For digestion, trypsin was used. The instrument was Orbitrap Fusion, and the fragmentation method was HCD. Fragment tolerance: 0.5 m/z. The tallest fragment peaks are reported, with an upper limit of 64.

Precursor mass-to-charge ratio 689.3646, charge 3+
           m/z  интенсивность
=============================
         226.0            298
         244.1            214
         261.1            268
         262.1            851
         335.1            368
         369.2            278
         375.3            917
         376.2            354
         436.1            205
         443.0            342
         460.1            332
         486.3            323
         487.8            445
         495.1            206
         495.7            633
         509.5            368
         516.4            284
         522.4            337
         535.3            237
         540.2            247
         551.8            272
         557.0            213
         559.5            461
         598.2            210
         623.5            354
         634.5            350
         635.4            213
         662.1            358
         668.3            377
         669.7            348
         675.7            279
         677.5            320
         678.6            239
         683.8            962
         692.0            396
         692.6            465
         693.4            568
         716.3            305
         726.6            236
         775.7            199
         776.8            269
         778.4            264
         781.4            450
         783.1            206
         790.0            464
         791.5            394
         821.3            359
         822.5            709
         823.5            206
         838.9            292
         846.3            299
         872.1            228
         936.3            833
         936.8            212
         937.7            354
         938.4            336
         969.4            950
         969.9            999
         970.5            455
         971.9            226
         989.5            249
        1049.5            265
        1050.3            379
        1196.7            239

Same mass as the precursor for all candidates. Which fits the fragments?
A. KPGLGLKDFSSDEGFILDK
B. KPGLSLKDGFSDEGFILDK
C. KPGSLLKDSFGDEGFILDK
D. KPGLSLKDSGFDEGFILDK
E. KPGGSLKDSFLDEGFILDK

(E)

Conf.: 0.99
Fragment ions: 262.1 [y2], 375.3 [y3], 821.3 [y7], 936.3 [y8], 1049.5 [y9], 1196.7 [y10], 969.9 [y18^2], 226.0 [b2], 540.2 [b6], 668.3 [b7], 783.1 [b8], 436.1 [b9^2], 623.5 [b12^2], 716.3 [b14^2], 790.0 [b15^2], 846.3 [b16^2], 244.1 [y2-H2O], 516.4 [y9-H2O^2], 557.0 [b11-H2O^2], 509.5 [b10^2 or y13^3]